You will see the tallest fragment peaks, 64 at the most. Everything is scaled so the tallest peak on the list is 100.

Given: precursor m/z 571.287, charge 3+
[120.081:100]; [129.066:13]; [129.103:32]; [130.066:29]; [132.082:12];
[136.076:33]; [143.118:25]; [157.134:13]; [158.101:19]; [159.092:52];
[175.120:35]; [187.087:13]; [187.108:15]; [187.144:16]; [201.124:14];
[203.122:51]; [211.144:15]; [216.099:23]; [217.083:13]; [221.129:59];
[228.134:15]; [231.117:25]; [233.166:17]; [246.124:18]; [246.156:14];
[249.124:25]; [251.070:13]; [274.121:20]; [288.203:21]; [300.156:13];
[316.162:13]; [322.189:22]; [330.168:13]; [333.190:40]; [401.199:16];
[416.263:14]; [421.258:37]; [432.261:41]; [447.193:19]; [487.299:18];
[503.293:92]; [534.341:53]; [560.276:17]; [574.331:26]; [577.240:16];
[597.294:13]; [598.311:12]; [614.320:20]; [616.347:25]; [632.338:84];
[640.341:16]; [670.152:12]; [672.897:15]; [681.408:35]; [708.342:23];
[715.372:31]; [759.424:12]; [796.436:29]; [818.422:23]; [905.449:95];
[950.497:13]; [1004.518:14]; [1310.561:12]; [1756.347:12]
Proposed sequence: TFMTNLVSWEAVSAR, probability 0.99
Formula: C76H118N20O23S
Monoisotopic mass: 1710.8399 Da
Matched intensity: 52%
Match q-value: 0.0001
Peaks accounted for: 120.08 (immonium F), 159.09 (immonium W), 175.12 (y1), 187.11 (internal VS), 216.10 (internal TN), 221.13 (a2), 228.13 (internal NL), 231.12 (b2-H2O), 246.12 (internal SW-CO), 246.16 (y2), 249.12 (b2), 274.12 (internal SW), 300.16 (internal EAV), 316.16 (y3-NH3), 333.19 (y3), 401.20 (y7-NH3²⁺), 432.26 (y4), 503.29 (y5), 577.24 (b5-H2O), 614.32 (y6-H2O), 632.34 (y6), 708.34 (b6), 818.42 (y7), 905.45 (y8), 1004.52 (y9)

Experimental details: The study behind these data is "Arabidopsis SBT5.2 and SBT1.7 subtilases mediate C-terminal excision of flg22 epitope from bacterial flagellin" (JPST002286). Experimental condition: organism: Arabidopsis thaliana; strain: Columbia; material: submerged culture medium; genotype: wild type; medium: B5 liquid medium with 1% sucrose; extract: Lys-C/trypsin digest. Protease for the digest: trypsin. Fragmentation: HCD; instrument: Q Exactive.